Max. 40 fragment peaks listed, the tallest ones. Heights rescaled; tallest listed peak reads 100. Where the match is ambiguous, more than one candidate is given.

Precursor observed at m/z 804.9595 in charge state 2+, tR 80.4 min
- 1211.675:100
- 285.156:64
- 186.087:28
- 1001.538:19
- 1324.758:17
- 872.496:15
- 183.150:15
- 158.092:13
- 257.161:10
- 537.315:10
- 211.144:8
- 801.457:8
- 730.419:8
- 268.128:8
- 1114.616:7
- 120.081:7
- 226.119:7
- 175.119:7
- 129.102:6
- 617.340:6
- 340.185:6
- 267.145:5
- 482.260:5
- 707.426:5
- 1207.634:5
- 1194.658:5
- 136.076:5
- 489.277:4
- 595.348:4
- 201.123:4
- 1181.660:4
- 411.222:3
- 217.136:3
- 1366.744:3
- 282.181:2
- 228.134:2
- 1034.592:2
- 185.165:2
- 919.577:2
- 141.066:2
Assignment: NAVLPIEAAIQSNLR (0.99)
Modified residues: none | Elemental formula: C70H121N21O22 | Calculated mass: 1607.8995 Da | Share of listed intensity explained: 84% | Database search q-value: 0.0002 | Order not fixed by the main ion series: N1-A2, S12-L14
Matched peaks:
y11+: 1211.675
b3+: 285.156
b2+: 186.087
y9+: 1001.538
y12+: 1324.758
y8+: 872.496
LP-CO internal: 183.150
a2+: 158.092
a3+: 257.161
LP internal: 211.144
y7+: 801.457
y6+: 730.419
b3-NH3+: 268.128
y10+: 1114.616
y1+: 175.119
y5+: 617.340
PIE internal: 340.185
b3-H2O+: 267.145
PIEAA internal: 482.260
y11-NH3+: 1194.658
y4+: 489.277
PIEAAI internal: 595.348
PIEA internal: 411.222
NL internal: 228.134

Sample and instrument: Species of origin: Hyphomicrobium sp. MC8b. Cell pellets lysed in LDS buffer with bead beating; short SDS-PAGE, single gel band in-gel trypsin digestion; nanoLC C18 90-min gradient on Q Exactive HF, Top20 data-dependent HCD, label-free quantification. Sample details: strain: MC8b; material: cells; medium: mineral minimal medium; time: exponential phase; genome: PRJEB40967. Proteins were proteolysed with trypsin. The measurements were made on Q Exactive HF.